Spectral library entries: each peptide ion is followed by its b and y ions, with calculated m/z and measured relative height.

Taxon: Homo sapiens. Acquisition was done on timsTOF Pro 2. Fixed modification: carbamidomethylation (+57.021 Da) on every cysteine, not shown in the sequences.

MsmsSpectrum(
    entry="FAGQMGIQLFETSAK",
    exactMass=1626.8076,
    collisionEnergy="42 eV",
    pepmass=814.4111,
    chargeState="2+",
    mz_array=[276.134, 305.182, 404.193, 406.230, 535.233, 535.272, 592.255, 682.341, 705.339, 795.425, 923.483, 946.482, 1036.567, 1093.550, 1093.589, 1222.593, 1224.629, 1409.709],
    intensity_array=[457, 708, 725, 999, 725, 537, 565, 428, 331, 674, 976, 320, 365, 834, 879, 657, 737, 211],
    ion=["b3", "y3", "b4", "y4", "b5", "y5", "b6", "y6", "b7", "y7", "y8", "b9", "y9", "b10", "y10", "b11", "y11", "y13"]
)

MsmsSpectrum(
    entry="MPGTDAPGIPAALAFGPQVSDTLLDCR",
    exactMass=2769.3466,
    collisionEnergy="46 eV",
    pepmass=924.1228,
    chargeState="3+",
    mz_array=[335.150, 387.170, 450.177, 502.197, 563.261, 573.234, 652.319, 676.345, 680.830, 727.308, 754.364, 777.392, 840.392, 892.419, 965.988, 979.451, 1078.520, 1079.519, 1263.640, 1303.631, 1360.653, 1410.709],
    intensity_array=[567, 651, 453, 713, 390, 302, 609, 447, 203, 333, 557, 182, 999, 843, 510, 395, 443, 255, 421, 552, 443, 395],
    ion=["y2", "b4", "y3", "b5", "y4", "b6", "y11^2", "y5", "y12^2", "b8", "y13^2", "y6", "b9", "y7", "y18^2", "y8", "y9", "b12", "b14", "y11", "y12", "b15"]
)

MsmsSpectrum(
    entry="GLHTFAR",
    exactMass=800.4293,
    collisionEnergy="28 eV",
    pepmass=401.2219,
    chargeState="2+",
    mz_array=[308.172, 393.224, 409.219, 494.272, 631.331],
    intensity_array=[239, 298, 189, 999, 230],
    ion=["b3", "y3", "b4", "y4", "y5"]
)

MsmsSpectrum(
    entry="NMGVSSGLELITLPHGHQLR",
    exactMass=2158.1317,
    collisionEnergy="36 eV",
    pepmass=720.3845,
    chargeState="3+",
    mz_array=[303.112, 374.204, 402.181, 422.730, 489.213, 529.796, 553.320, 576.245, 586.338, 610.342, 633.266, 707.402, 763.944, 792.454, 835.970, 844.454, 879.487, 929.021, 957.531, 957.538, 1058.585, 1171.669, 1202.609, 1284.754, 1413.796],
    intensity_array=[414, 371, 228, 325, 514, 396, 368, 403, 482, 318, 289, 36, 646, 346, 410, 999, 453, 524, 603, 635, 614, 314, 103, 271, 103],
    ion=["b3", "y6^2", "b4", "y7^2", "b5", "y9^2", "y4", "b6", "y10^2", "y5", "b7", "y12^2", "y13^2", "y14^2", "y15^2", "y7", "y16^2", "y17^2", "y18^2", "y8", "y9", "y10", "b12", "y11", "y12"]
)

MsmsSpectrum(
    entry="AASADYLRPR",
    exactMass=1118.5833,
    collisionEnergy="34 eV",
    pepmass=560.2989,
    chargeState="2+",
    mz_array=[272.172, 428.273, 541.357, 704.420, 819.447, 848.426, 890.484, 945.479, 977.516],
    intensity_array=[593, 374, 723, 512, 495, 390, 991, 617, 999],
    ion=["y2", "y3", "y4", "y5", "y6", "b8", "y7", "b9", "y8"]
)